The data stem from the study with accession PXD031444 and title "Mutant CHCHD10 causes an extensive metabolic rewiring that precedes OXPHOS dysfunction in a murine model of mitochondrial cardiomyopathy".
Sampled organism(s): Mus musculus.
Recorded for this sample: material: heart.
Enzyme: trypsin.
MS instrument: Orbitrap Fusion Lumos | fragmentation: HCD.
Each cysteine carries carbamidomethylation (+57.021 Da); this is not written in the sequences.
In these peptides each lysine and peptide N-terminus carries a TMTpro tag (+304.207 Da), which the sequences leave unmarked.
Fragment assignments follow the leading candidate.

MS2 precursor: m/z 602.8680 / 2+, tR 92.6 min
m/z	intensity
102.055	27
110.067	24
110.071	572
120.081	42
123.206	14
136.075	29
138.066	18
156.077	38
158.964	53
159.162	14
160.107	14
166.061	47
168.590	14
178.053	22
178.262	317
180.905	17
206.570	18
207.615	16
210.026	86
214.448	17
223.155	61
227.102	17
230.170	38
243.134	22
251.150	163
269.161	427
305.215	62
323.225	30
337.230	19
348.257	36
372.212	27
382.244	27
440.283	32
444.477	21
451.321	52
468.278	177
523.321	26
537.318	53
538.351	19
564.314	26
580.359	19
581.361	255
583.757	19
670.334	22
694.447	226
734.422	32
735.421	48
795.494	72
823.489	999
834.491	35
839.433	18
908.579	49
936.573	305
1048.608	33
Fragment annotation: 269.16 = y2, 382.24 = y3, 468.28 = b1, 581.36 = b2, 694.45 = b3, 823.49 = b4, 936.57 = b5, 537.32 = b6^2+, 251.15 = y2-H2O, 440.28 = a1, 795.49 = a4, 908.58 = a5, 243.13 = internal LE, 102.06 = E immonium, 110.07 = H immonium, 136.08 = Y immonium, 305.22 = whole tag
Candidate: YLLEIHL
P(correct): 99%
Elemental formula: C52[13C]7H94N10[15N]2O14
Mass error: +2.2 ppm
Protein: Protein mono-ADP-ribosyltransferase PARP3 (Parp3, Q3ULW8)
Position in protein: 527-533
Observed mass: 1203.721 Da
Residues whose order the peaks leave open: none